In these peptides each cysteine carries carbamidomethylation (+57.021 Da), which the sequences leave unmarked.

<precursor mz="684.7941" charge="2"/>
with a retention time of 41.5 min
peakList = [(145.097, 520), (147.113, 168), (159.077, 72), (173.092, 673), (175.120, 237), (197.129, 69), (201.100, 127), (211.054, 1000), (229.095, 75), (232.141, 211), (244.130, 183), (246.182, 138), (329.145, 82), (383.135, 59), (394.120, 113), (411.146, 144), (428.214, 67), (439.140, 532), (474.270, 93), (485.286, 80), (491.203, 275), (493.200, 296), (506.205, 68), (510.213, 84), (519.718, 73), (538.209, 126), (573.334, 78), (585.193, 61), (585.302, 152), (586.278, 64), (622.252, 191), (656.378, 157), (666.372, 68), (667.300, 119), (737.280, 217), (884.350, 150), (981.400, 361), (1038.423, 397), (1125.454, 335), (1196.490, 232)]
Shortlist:
  TAASGPFDEGCEK (near certain)
Mods: only the fixed ones; Elemental formula: C56H85N15O23S; Theoretical neutral mass: 1367.5663 Da; Precursor mass error: +5.3 ppm; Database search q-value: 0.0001; Neutral mass: 1367.574 Da; Order taken from the database: T1-A2, E9-E12
Assignments:
  147.113 y1
  622.252 y5
  737.280 y6
  884.350 y7
  981.400 y8
  491.203 y8 2+
  1038.423 y9
  519.718 y9 2+
  1125.454 y10
  1196.490 y11
  173.092 b2
  244.130 b3
  145.097 a2
  159.077 int(AS)

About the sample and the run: The sample was prepared from Bombyx mori. Sample conditions: material: whole animal; time: pupa, day 3 post-pupation; stage: pupa. Peptides were generated by digestion with trypsin. Run on Orbitrap Exploris 480, fragmented with HCD.